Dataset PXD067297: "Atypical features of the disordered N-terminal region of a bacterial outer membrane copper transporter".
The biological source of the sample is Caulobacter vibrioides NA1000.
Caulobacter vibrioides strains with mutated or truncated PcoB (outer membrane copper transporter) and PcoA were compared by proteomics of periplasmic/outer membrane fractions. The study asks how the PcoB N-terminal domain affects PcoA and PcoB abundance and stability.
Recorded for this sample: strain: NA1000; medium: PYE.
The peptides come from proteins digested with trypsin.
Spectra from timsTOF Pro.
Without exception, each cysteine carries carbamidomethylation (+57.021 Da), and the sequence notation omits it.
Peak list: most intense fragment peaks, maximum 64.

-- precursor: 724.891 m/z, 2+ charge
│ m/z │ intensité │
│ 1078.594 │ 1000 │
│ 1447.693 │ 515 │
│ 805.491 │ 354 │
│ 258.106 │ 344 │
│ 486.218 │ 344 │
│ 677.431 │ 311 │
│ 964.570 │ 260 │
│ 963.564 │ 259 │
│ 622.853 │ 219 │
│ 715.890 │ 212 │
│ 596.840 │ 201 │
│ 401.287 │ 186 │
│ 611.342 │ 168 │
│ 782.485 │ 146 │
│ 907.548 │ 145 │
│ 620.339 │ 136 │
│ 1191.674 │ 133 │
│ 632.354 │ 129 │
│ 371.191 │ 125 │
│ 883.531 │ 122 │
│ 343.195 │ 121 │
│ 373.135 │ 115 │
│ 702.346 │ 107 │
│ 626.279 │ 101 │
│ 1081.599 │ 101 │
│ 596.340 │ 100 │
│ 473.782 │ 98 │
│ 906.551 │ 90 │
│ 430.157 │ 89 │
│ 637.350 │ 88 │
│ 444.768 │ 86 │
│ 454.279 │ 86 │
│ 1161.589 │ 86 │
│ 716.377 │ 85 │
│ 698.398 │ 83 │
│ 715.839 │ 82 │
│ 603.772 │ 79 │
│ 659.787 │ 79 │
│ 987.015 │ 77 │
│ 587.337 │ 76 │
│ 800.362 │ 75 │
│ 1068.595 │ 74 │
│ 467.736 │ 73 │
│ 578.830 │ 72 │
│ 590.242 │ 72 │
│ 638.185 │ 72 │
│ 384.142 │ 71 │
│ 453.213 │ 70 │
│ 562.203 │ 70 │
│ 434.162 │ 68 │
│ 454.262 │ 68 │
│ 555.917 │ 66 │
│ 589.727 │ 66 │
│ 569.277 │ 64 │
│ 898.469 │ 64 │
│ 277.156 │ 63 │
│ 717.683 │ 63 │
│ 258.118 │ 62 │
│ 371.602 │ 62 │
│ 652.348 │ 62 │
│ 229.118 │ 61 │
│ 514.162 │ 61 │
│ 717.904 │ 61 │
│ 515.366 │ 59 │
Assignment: GEALDGTQYILIR
How sure: near certain
Modifications: none; Elemental formula: C64H105N17O21; Cleavages seen: 8 of 12; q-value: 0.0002; Protein match: Large ribosomal subunit protein bL9 (rplI, B8GVN4); Position in protein: 69-81; Organism: Caulobacter vibrioides; Observed mass: 1447.767 Da; Cleavage: one end was not made by the enzyme; Residues whose order the peaks leave open: G1-A3, Y9-I10, I12-R13
Labelled peaks: {"229.12": "int(LD)", "258.11": "b3+", "277.16": "int(YI)", "343.20": "a4+", "371.19": "b4+", "401.29": "y3+", "444.77": "y7-H2O++", "486.22": "b5+", "587.34": "y10-H2O++", "596.34": "y10++", "622.85": "y11-H2O++", "626.28": "b7-H2O+", "677.43": "y5+", "715.89": "prec-H2O++", "716.38": "prec-NH3++", "805.49": "y6+", "906.55": "y7+", "963.56": "y8+", "964.57": "y8+ isotope", "1078.59": "y9+", "1161.59": "b11+", "1191.67": "y10+"}